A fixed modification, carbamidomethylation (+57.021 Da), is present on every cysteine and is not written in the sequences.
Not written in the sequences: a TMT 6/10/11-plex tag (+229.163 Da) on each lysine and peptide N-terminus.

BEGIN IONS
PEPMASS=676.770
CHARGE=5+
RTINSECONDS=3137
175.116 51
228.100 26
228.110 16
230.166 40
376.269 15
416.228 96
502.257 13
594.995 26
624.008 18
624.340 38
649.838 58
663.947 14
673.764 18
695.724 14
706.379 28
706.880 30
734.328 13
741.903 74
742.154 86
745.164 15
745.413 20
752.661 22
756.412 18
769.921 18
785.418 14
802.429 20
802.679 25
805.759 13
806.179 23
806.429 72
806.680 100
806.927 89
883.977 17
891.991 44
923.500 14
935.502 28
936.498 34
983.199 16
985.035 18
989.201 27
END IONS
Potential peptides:
1) ADPVSLRNSELVSPVKPERLSSGQAER: 0.90
Calculated mass: 3378.8625 Da; Explained intensity: 40%; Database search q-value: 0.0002; Species: Mus musculus; Precursor neutral mass: 3378.814 Da; Residues whose order the peaks leave open: A1-D2, P3-V4, S5-E10, P14-E18, R19-L20, S21-E26
Annotated peaks: 175.12 [y1] | 230.17 [tag ion] | 416.23 [b2] | 502.26 [y9(2+)] | 595.00 [y14(3+)] | 624.01 [y15(3+)] | 624.34 [y15(3+) 13C] | 649.84 [b10(2+)] | 706.38 [b11(2+)] | 706.88 [b11(2+) 13C] | 734.33 [y7] | 785.42 [y12-17(2+)] | 891.99 [y14(2+)] | 923.50 [y23(3+)] | 935.50 [y15(2+)] | 985.04 [y16(2+)]

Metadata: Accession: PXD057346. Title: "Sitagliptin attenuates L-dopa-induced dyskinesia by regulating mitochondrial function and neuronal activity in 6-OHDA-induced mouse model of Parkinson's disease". Source organism: Mus musculus. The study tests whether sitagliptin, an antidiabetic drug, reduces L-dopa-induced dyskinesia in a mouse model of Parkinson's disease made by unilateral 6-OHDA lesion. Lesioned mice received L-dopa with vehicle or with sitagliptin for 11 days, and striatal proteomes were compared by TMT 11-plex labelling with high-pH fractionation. The sample: run type: fraction series; material: striatum; mixed conditions: vehicle + L-dopa and sitagliptin + L-dopa; fraction: fraction 05. Peptides were generated by digestion with trypsin. MS instrument: Orbitrap Exploris 240 | fragmentation: HCD.